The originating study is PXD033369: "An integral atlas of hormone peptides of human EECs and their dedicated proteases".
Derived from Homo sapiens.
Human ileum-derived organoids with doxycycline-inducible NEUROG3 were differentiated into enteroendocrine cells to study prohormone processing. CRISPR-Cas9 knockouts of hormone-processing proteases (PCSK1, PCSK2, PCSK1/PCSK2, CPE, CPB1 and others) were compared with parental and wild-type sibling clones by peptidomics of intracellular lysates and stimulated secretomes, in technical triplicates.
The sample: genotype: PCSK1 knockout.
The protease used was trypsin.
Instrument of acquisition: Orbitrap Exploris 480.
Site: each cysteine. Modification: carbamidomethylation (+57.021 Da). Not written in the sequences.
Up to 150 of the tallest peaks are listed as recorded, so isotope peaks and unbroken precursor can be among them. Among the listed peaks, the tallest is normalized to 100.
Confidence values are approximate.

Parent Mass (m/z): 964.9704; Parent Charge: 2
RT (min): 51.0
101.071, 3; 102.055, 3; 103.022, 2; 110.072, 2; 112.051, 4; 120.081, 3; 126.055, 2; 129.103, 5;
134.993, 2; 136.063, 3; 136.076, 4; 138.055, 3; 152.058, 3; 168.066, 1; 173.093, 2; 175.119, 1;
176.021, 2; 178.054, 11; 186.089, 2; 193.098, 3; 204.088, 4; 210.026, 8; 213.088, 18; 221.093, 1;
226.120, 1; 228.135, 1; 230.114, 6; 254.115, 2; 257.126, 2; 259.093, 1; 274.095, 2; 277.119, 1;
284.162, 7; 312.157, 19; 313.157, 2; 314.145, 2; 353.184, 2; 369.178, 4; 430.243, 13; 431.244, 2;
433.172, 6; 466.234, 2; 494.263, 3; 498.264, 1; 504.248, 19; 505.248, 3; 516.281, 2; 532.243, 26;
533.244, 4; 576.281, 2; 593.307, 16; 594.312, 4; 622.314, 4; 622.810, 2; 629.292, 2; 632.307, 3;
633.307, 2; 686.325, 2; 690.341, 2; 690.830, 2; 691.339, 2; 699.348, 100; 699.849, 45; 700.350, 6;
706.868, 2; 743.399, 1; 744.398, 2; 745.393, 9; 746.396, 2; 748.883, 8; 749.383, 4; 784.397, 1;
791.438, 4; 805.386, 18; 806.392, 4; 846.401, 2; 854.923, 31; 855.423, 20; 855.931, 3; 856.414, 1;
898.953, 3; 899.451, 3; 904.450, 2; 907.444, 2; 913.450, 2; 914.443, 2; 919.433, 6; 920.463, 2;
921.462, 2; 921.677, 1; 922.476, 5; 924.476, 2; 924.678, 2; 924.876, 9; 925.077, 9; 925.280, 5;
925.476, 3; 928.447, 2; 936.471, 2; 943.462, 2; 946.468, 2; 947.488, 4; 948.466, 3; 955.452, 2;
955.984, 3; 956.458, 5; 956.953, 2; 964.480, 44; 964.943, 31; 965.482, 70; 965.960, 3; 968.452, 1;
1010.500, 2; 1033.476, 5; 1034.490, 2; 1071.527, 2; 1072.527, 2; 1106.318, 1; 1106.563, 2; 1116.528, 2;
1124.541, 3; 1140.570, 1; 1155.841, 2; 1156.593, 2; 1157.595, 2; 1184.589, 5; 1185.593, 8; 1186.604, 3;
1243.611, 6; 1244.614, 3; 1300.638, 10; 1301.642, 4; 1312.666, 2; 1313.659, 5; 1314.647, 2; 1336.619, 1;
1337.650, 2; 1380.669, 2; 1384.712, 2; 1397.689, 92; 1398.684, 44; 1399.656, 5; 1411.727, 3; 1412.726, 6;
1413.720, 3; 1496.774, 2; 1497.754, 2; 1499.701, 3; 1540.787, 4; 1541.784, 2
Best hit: GYPDVPGPLNNPDYPGTR, probability 99%
Molecular formula: C86H125N23O28; Theoretical neutral mass: 1927.9064 Da; Error: +10.3 ppm; Bond coverage: 11 of 17; Source protein: Transmembrane channel-like protein 5 (TMC5, Q6UXY8); Protein's organism: Homo sapiens; Observed mass: 1927.926 Da; Order not shown by the fragments: G1-Y2, P3-D4, P8-L9, P12-D13, P15-T17
Identified fragments: 699.348 is y13^2+; 1397.689 is y13; 699.849 is y13^2+ isotope; 1398.684 is y13 isotope; 854.923 is y16^2+; 532.243 is b5; 855.423 is y16^2+ isotope; 504.248 is a5; 312.157 is int(PDV); 213.088 is int(PD); 805.386 is y7; 593.307 is y5; 430.243 is y4; 1300.638 is y12; 748.883 is y14^2+; 1243.611 is y11; 919.433 is y8; 433.172 is b4; 700.350 is y13^2+ 2nd isotope; 1033.476 is y9; 956.458 is prec-17^2+; 622.314 is y11^2+; 749.383 is y14^2+ isotope; 136.076 is immonium Y; 533.244 is b5 isotope; 806.392 is y7 isotope; 369.178 is int(DVPG); 1301.642 is y12 isotope; 594.312 is y5 isotope; 505.248 is a5 isotope; 1244.614 is y11 isotope; 1124.541 is b11; 193.098 is a2; 1499.701 is b14; 855.931 is y16^2+ 2nd isotope; 846.401 is y16-17^2+; 956.953 is prec-17^2+ isotope; 576.281 is y5-17; 622.810 is y11^2+ isotope; 690.830 is y13-17^2+; 1380.669 is y13-17; 431.244 is y4 isotope; 629.292 is b6; 466.234 is int(PDVPG); 686.325 is b7; 1010.500 is b10; 690.341 is y13-18^2+; 313.157 is int(PDV) isotope; 1336.619 is b13; 228.135 is int(LN); 175.119 is y1; 221.093 is b2